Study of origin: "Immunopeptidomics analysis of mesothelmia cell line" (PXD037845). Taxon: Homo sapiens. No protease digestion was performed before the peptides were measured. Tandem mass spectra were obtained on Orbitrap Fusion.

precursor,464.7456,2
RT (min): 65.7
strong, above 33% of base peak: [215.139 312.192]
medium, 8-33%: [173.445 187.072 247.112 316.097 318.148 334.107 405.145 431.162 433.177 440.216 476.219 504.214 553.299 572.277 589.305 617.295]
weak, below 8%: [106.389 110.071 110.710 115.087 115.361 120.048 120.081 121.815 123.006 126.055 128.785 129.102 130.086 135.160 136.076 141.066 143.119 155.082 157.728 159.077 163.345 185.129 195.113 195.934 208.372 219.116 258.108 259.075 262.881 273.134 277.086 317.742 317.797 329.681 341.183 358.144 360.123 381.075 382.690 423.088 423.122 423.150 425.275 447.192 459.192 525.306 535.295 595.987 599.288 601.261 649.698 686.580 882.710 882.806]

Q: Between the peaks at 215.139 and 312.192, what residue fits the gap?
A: A residue mass of 97.053, that of proline (P), matches the observed gap of 97.053.

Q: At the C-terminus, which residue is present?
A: V (valine).

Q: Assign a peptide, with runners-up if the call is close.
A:
  GEM[Oxidation]VALPPV (confident, 99%)

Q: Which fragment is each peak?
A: y2 = 215.139; y3 = 312.192; y4 = 425.275; b2 = 187.072; b3 = 334.107; b4 = 433.177; b5 = 504.214; b6 = 617.295; b3-H2O = 316.097; b5-CH4SO = 440.216; b6-CH4SO = 553.299; b6-H2O = 599.288; a2 = 159.077; a5 = 476.219; a6 = 589.305; internal-AL = 185.129; internal-PP = 195.113; internal-M[Oxidation]V-CO = 219.116; internal-M[Oxidation]V = 247.112; internal-EM[Oxidation]-H2O = 259.075; internal-EM[Oxidation] = 277.086; internal-M[Oxidation]VA = 318.148; internal-EM[Oxidation]VA = 447.192

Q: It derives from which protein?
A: Kelch repeat and BTB domain-containing protein 2 (KBTBD2, Q8IY47), residues 615 to 623.

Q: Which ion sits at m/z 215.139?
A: You are looking at y2 at m/z 215.139, which corresponds to the last 2 residues (PV), charge 1+.

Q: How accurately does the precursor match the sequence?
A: Calculated m/z: 464.7441; error: +3.3 ppm.